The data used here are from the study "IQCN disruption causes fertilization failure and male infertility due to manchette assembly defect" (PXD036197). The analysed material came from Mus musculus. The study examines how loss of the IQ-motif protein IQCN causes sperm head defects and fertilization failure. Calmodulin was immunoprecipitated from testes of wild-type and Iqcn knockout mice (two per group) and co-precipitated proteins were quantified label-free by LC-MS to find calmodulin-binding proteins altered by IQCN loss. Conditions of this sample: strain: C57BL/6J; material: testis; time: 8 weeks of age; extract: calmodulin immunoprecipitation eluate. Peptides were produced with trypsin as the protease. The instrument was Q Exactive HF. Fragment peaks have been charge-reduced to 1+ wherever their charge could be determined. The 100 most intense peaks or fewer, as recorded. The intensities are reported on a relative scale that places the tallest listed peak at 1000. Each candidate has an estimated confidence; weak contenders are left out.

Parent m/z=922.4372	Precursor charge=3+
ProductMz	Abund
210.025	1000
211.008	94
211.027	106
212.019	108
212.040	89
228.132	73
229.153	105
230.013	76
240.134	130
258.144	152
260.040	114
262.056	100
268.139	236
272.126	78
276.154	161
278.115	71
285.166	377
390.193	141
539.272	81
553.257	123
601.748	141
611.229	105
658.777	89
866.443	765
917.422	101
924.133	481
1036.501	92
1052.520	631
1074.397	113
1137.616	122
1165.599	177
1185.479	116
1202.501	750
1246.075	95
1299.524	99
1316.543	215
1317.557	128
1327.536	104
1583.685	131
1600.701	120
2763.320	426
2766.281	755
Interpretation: unknown